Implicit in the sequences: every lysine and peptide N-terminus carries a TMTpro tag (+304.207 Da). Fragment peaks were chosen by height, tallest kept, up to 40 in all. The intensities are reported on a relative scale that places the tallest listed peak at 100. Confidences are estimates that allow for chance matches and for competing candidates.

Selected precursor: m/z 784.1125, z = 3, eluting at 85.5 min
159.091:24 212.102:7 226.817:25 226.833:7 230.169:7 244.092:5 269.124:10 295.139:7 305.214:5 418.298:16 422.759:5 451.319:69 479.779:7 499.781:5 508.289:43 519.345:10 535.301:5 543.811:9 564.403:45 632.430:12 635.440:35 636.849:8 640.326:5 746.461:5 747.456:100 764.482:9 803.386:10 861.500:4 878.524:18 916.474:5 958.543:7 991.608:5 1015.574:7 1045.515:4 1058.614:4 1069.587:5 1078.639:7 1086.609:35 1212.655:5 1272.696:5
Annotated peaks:
mz,ion
451.319,y1 +K
564.403,y2 +I
635.440,y3 +A
764.482,y4 +E
878.524,y5 +N
991.608,y6 +L
1078.639,y7 +S
418.298,b1 +I
519.345,b2 +T
632.430,b3 +L
747.456,b4 +D
958.543,b6 +PN
1015.574,b7 +G
1086.609,b8 +A
1272.696,b9 +W
861.500,y5-NH3
1069.587,b8-NH3
1058.614,a8
212.102,internal PN
244.092,internal NE
269.124,internal PNG
159.091,imm(W)
305.214,cleaved tag
Top hit: ITLDPNGAWSLNEAIK
Reliability: 99%
Alternatives: nothing close
PTMs: only the fixed ones; Formula: C94[13C]14H174N22[15N]4O31; Theoretical neutral mass: 2349.3189 Da; Intensity explained: 74%; Bond coverage: 14 of 15; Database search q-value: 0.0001; Precursor neutral mass: 2349.316 Da

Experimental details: Cleavage enzyme: trypsin. What were the spectra measured on? Orbitrap Fusion Lumos.